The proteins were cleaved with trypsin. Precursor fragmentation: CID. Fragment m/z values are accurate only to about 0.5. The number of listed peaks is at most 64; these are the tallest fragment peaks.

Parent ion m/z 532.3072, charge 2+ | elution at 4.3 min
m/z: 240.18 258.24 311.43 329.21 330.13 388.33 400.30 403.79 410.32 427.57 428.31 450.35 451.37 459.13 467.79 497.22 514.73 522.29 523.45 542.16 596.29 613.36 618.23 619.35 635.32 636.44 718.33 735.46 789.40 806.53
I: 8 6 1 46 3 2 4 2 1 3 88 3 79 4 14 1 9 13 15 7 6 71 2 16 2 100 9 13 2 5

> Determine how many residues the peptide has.
Residues: 7.

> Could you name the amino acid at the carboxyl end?
K = lysine.

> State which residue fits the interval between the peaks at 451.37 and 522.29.
The two peaks differ by 70.92; this matches alanine (A), residue mass 71.04.

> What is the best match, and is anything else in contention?
[Acetyl]-SQAVNAK[iTRAQ8plex]
Assignment confidence: confident, 99%

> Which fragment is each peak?
y1 = 451.37, y2 = 522.29, y3 = 636.44, y4 = 735.46, y5 = 806.53, y5 2+ = 403.79, y6 2+ = 467.79, b2 = 258.24, b3 = 329.21, b4 = 428.31, b5 = 542.16, b6 = 613.36, y3-NH3 = 619.35, b2-H2O = 240.18, b4-H2O = 410.32, b6-NH3 = 596.29, a4 = 400.30, precursor-H2O 2+ = 523.45